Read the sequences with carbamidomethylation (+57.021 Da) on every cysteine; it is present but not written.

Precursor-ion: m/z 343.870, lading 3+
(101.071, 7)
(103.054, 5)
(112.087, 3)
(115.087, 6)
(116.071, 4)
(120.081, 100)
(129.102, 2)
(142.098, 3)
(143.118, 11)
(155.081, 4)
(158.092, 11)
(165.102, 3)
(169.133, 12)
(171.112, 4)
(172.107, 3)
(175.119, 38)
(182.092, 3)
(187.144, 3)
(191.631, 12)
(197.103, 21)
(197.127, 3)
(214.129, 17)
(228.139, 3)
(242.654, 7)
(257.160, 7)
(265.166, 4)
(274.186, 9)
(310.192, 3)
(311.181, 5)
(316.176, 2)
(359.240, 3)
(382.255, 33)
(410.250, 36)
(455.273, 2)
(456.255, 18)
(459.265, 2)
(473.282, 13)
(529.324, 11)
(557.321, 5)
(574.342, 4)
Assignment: GRPVFQAVR
Chance of being right: 0.99
Modifications: none; Formula: C46H76N16O11; Theoretical neutral mass: 1028.5879 Da; Share of listed intensity explained: 83%; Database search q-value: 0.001; Observed mass: 1028.588 Da
Assignments:
y1	175.119
y2	274.186
y4	473.282
b2	214.129
b3	311.181
b4	410.250
b5	557.321
y1-NH3	158.092
y2-NH3	257.160
y4-H2O	455.273
y4-NH3	456.255
b2-NH3	197.103
a4	382.255
a5	529.324
internal-AV-CO	143.118
internal-PV-CO	169.133
internal-AV	171.112
internal-PV	197.127
immonium Q	101.071
immonium R-NH3	112.087
immonium F	120.081

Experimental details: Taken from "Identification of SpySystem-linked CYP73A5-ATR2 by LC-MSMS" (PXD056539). The biological source of the sample is Escherichia coli. Conditions of this sample: strain: BL21(DE3); material: SDS-PAGE gel band of cell lysate; genotype: expression of SpyCatcher-CYP73A5 and ATR2-SpyTag heterodimer; treatment: IPTG induction 0.1 mM; time: 12 h after induction; medium: LB with kanamycin; extract: in-gel trypsin digest. Digestion was done with trypsin. These spectra were measured on Q Exactive.